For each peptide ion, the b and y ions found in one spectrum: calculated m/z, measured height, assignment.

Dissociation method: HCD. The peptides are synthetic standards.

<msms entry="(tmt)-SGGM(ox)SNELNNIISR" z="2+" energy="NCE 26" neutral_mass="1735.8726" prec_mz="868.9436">
<MZ>175.119 317.202 829.489</MZ>
<h>100 100 100</h>
<ion>"y1" "b1" "y7"</ion>
</msms>

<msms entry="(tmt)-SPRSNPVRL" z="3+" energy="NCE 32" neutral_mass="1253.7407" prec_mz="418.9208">
<MZ>132.102 242.666 285.682 288.203 317.202 386.219 387.271 434.746 469.780 484.324 598.367 657.388 685.399</MZ>
<h>14 21 29 7 36 100 7 14 21 50 14 7 14</h>
<ion>"y1" "y4++" "b3++" "y2" "b1" "b5++" "y3" "b6++" "y8++" "y4" "y5" "b4" "y6"</ion>
</msms>

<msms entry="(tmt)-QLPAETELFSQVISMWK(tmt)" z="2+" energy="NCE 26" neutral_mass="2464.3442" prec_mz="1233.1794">
<MZ>358.229 376.276 471.313 562.355 693.396 768.445 780.428 893.512 992.580 998.027 998.536 1111.620 1120.639 1207.671 1258.688 1354.739 1467.823 1473.779 1572.847 1697.913 1995.046</MZ>
<h>42 37 100 27 9 20 36 19 11 7 22 14 8 20 12 9 8 8 9 7 22</h>
<ion>"b1" "y1" "b2" "y2" "y3" "b5" "y4" "y5" "y6" "y15++" "b7" "b8" "y7" "y8" "b9" "y9" "y10" "b11" "b12" "y12" "y15"</ion>
</msms>

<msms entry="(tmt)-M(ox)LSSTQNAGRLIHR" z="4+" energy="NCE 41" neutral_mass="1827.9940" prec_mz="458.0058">
<MZ>175.119 312.178 376.238 377.206 411.756 425.262 468.778 490.290 532.807 538.346 552.301 577.322 583.331 626.847 646.335 664.354 670.363 765.401</MZ>
<h>100 16 3 89 14 11 28 30 18 12 2 17 13 16 8 8 4 3</h>
<ion>"y1" "y2" "y6++" "b1" "y7++" "y3" "y8++" "b2" "y9++" "y4" "b13+++" "b3" "y10++" "y11++" "b10++" "b4" "y12++" "b5"</ion>
</msms>

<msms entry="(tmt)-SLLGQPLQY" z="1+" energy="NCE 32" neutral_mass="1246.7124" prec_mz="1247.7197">
<MZ>310.140 317.202 423.224 430.286 520.277 543.370 600.392 728.450 825.503 938.587 1066.646</MZ>
<h>5 11 1 28 12 34 35 100 5 14 10</h>
<ion>"y2" "b1" "y3" "b2" "y4" "b3" "b4" "b5" "b6" "b7" "b8"</ion>
</msms>

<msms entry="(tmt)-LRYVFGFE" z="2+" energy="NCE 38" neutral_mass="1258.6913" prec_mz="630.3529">
<MZ>148.060 295.129 343.254 381.247 454.781 483.292 499.219 499.355 556.826 662.419 761.487 908.556 917.452 965.577</MZ>
<h>92 88 23 36 33 100 12 16 35 9 15 9 29 45</h>
<ion>"y1" "y2" "b1" "b4++" "b5++" "b6++" "y4" "b2" "b7++" "b3" "b4" "b5" "y7" "b6"</ion>
</msms>

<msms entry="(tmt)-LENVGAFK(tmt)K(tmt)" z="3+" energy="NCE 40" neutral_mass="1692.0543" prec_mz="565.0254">
<MZ>343.254 367.270 376.276 440.805 472.297 476.323 504.834 554.368 586.340 611.390 675.911 685.408 733.534 742.430 813.467 880.602 951.639 960.535 1008.661 1317.793 1350.815</MZ>
<h>54 7 100 9 51 9 30 16 61 27 37 23 16 27 23 11 15 14 30 14 6</h>
<ion>"b1" "y2++" "y1" "y3++" "b2" "y4++" "y5++" "y6++" "b3" "y7++" "y8++" "b4" "y2" "b5" "b6" "y3" "y4" "b7" "y5" "b8" "y8"</ion>
</msms>

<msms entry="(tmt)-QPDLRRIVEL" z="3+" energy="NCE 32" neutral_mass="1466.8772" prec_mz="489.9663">
<MZ>132.102 358.229 393.253 449.795 570.308</MZ>
<h>2 7 20 100 45</h>
<ion>"y1" "b1" "y6++" "y7++" "b3"</ion>
</msms>

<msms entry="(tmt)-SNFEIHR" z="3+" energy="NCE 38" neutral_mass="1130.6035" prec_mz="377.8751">
<MZ>156.593 175.119 213.135 312.178 317.202 425.262 431.245 554.305 578.314 701.373 707.356</MZ>
<h>12 69 4 47 43 43 100 14 20 1 8</h>
<ion>"y2++" "y1" "y3++" "y2" "b1" "y3" "b2" "y4" "b3" "y5" "b4"</ion>
</msms>

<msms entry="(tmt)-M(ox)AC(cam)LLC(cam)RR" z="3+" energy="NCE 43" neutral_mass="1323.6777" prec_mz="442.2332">
<MZ>166.114 175.119 246.129 302.671 331.220 359.213 377.206 439.228 448.243 474.747 491.251 604.335 608.273 721.357 948.487</MZ>
<h>2 100 12 4 2 10 9 5 9 32 4 2 3 2 2</h>
<ion>"y2++" "y1" "y3++" "y4++" "y2" "y5++" "b1" "y6++" "b2" "y7++" "y3" "y4" "b3" "b4" "y7"</ion>
</msms>

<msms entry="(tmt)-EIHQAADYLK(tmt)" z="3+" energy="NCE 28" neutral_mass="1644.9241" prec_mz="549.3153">
<MZ>305.182 359.213 369.211 376.276 404.729 440.248 472.297 489.360 497.761 519.295 579.293 609.356 635.835 644.367 652.423 737.414 767.450 838.487 909.524 994.516</MZ>
<h>10 5 87 45 88 42 9 46 100 4 27 37 7 2 35 3 34 30 18 1</h>
<ion>"b3++" "b1" "b4++" "y1" "b5++" "b6++" "b2" "y2" "b7++" "y7++" "b8++" "b3" "b9++" "y9++" "y3" "b4" "y4" "y5" "y6" "b7"</ion>
</msms>

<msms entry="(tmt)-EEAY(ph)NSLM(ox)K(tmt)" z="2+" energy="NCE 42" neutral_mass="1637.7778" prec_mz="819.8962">
<MZ>359.213 376.276 488.255 523.311 559.292 636.395 802.322 916.365 1003.397 1116.481</MZ>
<h>89 81 100 6 59 3 30 29 18 7</h>
<ion>"b1" "y1" "b2" "y2" "b3" "y3" "b4" "b5" "b6" "b7"</ion>
</msms>

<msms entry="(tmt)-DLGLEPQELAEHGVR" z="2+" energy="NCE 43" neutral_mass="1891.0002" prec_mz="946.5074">
<MZ>175.119 274.187 331.209 345.197 458.281 468.268 515.303 597.310 628.387 757.429 781.432 910.474 1111.583 1135.585 1264.628 1434.734 1547.818</MZ>
<h>29 5 13 100 28 53 76 3 38 57 16 4 9 35 4 7 7</h>
<ion>"y1" "y2" "y3" "b1" "b2" "y4" "b3" "y5" "b4" "b5" "y7" "y8" "b8" "y10" "y11" "y13" "y14"</ion>
</msms>